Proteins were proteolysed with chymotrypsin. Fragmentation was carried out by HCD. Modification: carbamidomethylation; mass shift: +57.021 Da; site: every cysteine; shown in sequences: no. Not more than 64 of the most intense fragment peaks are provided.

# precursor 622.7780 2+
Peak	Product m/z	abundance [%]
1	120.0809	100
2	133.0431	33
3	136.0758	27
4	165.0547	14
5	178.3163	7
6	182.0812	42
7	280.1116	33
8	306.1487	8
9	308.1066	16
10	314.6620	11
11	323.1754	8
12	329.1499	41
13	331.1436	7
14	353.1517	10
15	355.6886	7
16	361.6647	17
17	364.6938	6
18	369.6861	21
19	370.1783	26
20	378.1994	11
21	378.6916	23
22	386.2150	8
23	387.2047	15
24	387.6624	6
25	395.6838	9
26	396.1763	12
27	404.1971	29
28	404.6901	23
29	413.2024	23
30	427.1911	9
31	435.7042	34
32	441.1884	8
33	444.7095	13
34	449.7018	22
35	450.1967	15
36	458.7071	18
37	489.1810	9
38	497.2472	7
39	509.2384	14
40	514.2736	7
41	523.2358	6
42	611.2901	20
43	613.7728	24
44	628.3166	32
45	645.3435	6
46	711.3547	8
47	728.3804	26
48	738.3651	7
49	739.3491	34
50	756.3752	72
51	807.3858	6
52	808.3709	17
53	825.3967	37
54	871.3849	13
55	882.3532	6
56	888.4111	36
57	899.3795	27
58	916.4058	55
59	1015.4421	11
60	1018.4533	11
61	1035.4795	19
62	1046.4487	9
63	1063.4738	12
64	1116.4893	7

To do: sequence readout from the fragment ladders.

The precursor, m/z 622.7780 with charge state 2+, has neutral mass 1243.541 Da.

y series, read from the C-terminus, beginning at water plus a proton (19.018):
y1 182.0812: +163.0634 = Y
y2 329.1499: +147.0687 = F
y3 489.1810: +160.0311 = C(+57.02)
y? 1015.4421: +526.2611 = a gap, left open
y? 1116.4893: +101.0472 = T
Last y ion to whole peptide (MH+): 128.06 = Q

With a proton (1.007) as the starting point, the b ladder from the N-terminus reads:
b? 386.2150: +385.2077 = a gap, left open
b? 514.2736: +128.0586 = Q
b? 628.3166: +114.0430 = N
b? 756.3752: +128.0586 = Q
b? 916.4058: +160.0306 = C(+57.02)
b? 1063.4738: +147.0680 = F
From: last b ion; to: whole peptide (MH+ - H2O); difference: 163.06 = Y

Joining the ladders at b 386.2150 and y 1015.4421: 156.10 = R

Answer: the peptide is QTRQNQCFY, with calculated mass 1243.540 Da.

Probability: 99%
Annotation: 120.0809 [Imm-F], 133.0431 [Imm-C(cam)], 136.0758 [Imm-Y], 182.0812 [y1], 280.1116 [int(CF-CO)], 306.1487 [b5-NH3²⁺], 308.1066 [int(CF)], 314.6620 [b5²⁺], 329.1499 [y2], 369.6861 [b6-H2O²⁺], 370.1783 [b6-NH3²⁺], 378.6916 [b6²⁺], 386.2150 [b3], 449.7018 [b7-H2O²⁺], 450.1967 [b7-NH3²⁺], 458.7071 [b7²⁺], 489.1810 [y3], 497.2472 [b4-NH3], 514.2736 [b4], 523.2358 [b8-H2O²⁺], 611.2901 [b5-NH3], 613.7728 [precursor-H2O²⁺], 628.3166 [b5], 728.3804 [a6], 738.3651 [b6-H2O], 739.3491 [b6-NH3], 756.3752 [b6], 888.4111 [a7], 899.3795 [b7-NH3], 916.4058 [b7], 1015.4421 [y7], 1035.4795 [a8], 1046.4487 [b8-NH3], 1063.4738 [b8], 1116.4893 [y8]